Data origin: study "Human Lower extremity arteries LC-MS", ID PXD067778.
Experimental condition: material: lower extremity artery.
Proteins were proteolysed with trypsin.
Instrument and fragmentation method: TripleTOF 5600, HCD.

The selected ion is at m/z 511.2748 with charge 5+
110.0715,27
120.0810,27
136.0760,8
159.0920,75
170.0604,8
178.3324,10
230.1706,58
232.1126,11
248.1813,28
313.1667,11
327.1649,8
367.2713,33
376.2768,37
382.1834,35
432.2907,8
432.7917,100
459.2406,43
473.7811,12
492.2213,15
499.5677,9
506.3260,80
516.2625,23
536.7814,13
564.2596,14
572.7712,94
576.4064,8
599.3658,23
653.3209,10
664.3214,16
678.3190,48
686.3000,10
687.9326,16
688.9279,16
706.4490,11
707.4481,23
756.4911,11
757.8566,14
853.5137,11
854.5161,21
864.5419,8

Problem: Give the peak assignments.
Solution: 110.0715 [imm H], 120.0810 [imm F], 136.0760 [imm Y], 159.0920 [imm W], 230.1706 [intact tag], 327.1649 [b4^2+], 367.2713 [y2^2+], 376.2768 [y1], 382.1834 [b8^3+], 432.7917 [y3^2+], 459.2406 [b2], 492.2213 [int YRGD], 506.3260 [y4^2+], 516.2625 [b3], 564.2596 [b8-NH3^2+], 572.7712 [b8^2+], 599.3658 [y5^2+], 653.3209 [b4], 678.3190 [b10^2+]

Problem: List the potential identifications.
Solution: (tmt)-NDGHYRGDPNWFMK(tmt)K(tmt) (prob. 99%)

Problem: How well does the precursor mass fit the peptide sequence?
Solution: Calc. m/z 511.2745, error +0.5 ppm.

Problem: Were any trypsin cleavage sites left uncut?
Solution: Yes: after R6 and K14 (2 in all).